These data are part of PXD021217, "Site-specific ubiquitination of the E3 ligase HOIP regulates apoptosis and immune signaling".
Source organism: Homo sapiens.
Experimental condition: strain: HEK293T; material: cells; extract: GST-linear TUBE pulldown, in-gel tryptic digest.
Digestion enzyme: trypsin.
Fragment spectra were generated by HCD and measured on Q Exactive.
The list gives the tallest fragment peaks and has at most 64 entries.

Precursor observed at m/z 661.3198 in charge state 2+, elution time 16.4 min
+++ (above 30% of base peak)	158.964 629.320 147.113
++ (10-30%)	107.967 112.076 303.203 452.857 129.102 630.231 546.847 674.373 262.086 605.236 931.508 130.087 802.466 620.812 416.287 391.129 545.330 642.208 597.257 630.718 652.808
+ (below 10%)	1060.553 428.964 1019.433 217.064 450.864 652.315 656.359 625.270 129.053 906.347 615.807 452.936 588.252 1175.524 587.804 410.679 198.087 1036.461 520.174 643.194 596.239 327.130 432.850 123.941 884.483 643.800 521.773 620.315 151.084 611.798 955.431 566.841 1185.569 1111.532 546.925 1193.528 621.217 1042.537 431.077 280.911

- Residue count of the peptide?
  Peptide length = 10 residues.

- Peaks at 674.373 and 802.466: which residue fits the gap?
  Gap 128.093: lysine (K), residue mass 128.095.

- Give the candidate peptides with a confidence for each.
  M[+15.9949]NEEKEELK[+27.9949]K
Posterior probability: 0.90

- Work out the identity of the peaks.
  629.32 → prec-64^2+
147.11 → y(1)
303.20 → y(2)
129.10 → y(1)-18
674.37 → y(5)
262.09 → b(2)
931.51 → y(7)
130.09 → y(1)-17
802.47 → y(6)
416.29 → y(3)
391.13 → b(3)
545.33 → y(4)
652.81 → prec-17^2+
1060.55 → y(8)
1019.43 → b(8)
652.32 → prec-18^2+
656.36 → y(5)-18
906.35 → b(7)
1175.52 → b(9)
587.80 → y(9)^2+
198.09 → b(2)-64
520.17 → b(4)
327.13 → b(3)-64
521.77 → y(8)-18^2+
1111.53 → b(9)-64
1042.54 → y(8)-18